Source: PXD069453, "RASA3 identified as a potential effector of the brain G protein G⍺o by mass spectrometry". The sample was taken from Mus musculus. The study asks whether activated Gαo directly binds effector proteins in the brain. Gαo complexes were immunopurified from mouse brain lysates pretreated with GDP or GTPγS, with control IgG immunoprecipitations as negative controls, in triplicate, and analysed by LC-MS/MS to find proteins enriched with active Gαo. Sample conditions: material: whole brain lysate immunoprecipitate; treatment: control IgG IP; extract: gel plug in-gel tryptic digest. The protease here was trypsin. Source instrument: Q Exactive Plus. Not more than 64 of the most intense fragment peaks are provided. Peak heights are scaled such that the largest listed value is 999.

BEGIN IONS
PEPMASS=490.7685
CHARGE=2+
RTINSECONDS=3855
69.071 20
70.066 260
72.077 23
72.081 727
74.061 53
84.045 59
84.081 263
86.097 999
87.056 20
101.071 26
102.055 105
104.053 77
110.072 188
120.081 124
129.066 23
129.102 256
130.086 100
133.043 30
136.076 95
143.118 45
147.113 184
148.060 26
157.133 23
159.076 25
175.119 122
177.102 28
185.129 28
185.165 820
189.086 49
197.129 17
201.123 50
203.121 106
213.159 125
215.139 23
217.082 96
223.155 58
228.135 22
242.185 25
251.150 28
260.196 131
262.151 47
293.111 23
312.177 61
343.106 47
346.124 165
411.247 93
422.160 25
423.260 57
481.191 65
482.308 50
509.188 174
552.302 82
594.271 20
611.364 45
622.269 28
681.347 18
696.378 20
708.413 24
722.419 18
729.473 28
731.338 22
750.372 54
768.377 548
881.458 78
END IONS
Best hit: VISEEYIK - 0.99
Elemental formula: C45H73N9O15
Mass error: -0.2 ppm
Precursor neutral mass: 979.522 Da
Order taken from the database: none
Ion assignments: y1 at 147.113, y2 at 260.196, y3 at 423.260, y4 at 552.302, y5 at 681.347, y6 at 768.377, y7 at 881.458, b2 at 213.159, y1-H2O at 129.102, y1-NH3 at 130.086, y2-H2O at 242.185, y6-H2O at 750.372, a2 at 185.165, int SE-CO at 189.086, int IS at 201.123, int SE at 217.082, int EY at 293.111, int SEE at 346.124, int SEEY at 509.188, immonium V at 72.081, immonium E-H2O at 84.045, immonium K-NH3 at 84.081, immonium L/I at 86.097, immonium E at 102.055, immonium Y at 136.076